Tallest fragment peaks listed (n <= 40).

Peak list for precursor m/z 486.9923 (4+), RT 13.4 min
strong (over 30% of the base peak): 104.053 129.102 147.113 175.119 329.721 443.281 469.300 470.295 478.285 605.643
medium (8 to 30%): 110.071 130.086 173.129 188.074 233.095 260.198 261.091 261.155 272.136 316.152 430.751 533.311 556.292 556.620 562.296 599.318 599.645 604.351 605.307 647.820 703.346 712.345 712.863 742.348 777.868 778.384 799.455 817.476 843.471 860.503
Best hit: MEEMKARQEAHAAAMIK
Reliability: confident, 99%
Chemical formula: C80H137N25O25S3; Share of listed intensity explained: 34%; Bond coverage: 8 of 16; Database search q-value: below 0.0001; Taxon: Akkermansia muciniphila
Labelled peaks:
104.053	immonium M
110.071	immonium H
129.102	y_1-H2O
130.086	y_1-NH3
147.113	y_1
233.095	a_2
260.198	y_2
261.091	b_2
533.311	y_5
562.296	y_15+++
604.351	y_6
605.307	y_16+++
605.643	y_16+++ iso1
742.348	b_13++
777.868	b_14++

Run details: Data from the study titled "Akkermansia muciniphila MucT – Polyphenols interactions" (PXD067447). The specimen is from Akkermansia muciniphila ATCC BAA-835. Recorded for this sample: strain: MucT (ATCC BAA-835); material: cells; medium: basal medium; treatment: vehicle control; time: 12 h. The proteins had been digested by trypsin. Instrument: Orbitrap Exploris 480; fragmentation: HCD.